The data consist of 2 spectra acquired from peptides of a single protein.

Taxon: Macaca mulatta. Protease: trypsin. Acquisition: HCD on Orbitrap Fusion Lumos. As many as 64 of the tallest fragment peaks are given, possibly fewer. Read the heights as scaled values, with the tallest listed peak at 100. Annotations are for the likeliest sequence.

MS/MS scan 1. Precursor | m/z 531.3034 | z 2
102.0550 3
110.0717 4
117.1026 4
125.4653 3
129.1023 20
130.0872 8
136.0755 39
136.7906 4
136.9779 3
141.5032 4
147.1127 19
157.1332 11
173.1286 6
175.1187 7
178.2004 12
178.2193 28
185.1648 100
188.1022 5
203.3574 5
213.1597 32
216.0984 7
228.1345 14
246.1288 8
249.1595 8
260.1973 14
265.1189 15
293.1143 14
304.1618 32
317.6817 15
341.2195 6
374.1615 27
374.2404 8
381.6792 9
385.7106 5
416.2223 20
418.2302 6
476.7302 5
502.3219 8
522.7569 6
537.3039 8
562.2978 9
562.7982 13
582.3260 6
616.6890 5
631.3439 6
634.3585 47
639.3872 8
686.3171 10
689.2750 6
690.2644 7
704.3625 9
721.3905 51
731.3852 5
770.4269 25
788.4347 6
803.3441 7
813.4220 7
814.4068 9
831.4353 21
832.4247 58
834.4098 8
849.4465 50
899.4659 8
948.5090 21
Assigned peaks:
129.1023: y1-H2O
130.0872: y1-NH3
136.0755: Imm-Y
147.1127: y1
185.1648: a2
188.1022: int QS-CO
213.1597: b2
216.0984: int QS
228.1345: int VQ
260.1973: y2
317.6817: y5++
341.2195: b3
374.2404: y3
416.2223: y7-H2O++
537.3039: y4
634.3585: y5
704.3625: y6-NH3
721.3905: y6
831.4353: y7-H2O
832.4247: y7-NH3
849.4465: y7
948.5090: y8
Putative peptide: IVQSPYNIK
Estimated confidence: confident
Also possible: none found
Apparently also in the isolation window: YEMHELLK (2+), giving b2 293.1143, y4 502.3219, y5 639.3872, y6 770.4269, b6 803.3441, y7 899.4659

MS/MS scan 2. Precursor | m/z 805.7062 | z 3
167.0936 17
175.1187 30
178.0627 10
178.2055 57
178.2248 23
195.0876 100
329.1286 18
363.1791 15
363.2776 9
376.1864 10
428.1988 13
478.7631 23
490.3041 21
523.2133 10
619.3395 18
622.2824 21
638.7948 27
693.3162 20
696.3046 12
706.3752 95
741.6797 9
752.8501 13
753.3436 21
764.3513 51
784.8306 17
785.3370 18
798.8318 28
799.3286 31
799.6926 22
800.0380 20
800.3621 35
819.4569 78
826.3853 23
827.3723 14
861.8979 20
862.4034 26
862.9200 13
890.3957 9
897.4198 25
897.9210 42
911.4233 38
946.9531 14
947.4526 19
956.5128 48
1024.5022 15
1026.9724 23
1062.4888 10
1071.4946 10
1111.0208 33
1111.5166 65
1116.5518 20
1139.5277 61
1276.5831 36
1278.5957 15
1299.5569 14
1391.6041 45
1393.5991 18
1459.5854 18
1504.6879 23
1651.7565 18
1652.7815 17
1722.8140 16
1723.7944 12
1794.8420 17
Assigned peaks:
167.0936: a2
175.1187: y1
195.0876: b2
329.1286: int PAC[Carbamidomethyl]
363.1791: b4
376.1864: int FLD
428.1988: int PAC[Carbamidomethyl]V
478.7631: y8++
490.3041: y4
523.2133: b5
619.3395: y5
622.2824: b6
638.7948: y10++
693.3162: b7
696.3046: y11++
706.3752: y6
752.8501: y12++
764.3513: b8
798.8318: b14++
799.3286: b14++ iso1
799.6926: precursor-H2O+++
800.0380: precursor-NH3+++
819.4569: y7
826.3853: y13++
861.8979: y14++
862.4034: y14++ iso1
897.4198: y15++
897.9210: y15++ iso1
911.4233: b9
946.9531: y16++
947.4526: y16++ iso1
956.5128: y8
1024.5022: b10
1026.9724: y17++
1062.4888: y18++
1111.0208: y19++
1111.5166: y19++ iso1
1116.5518: y9
1139.5277: b11
1276.5831: y10
1299.5569: b12
1391.6041: y11
1459.5854: b13
1504.6879: y12
1651.7565: y13
1722.8140: y14
Putative peptide: HGPAC[Carbamidomethyl]VAAFLDC[Carbamidomethyl]C[Carbamidomethyl]HLSETLTR
Estimated confidence: confident
Also possible: none found

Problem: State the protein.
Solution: Complement C3 (LOC714514, A0A5F7ZKP5).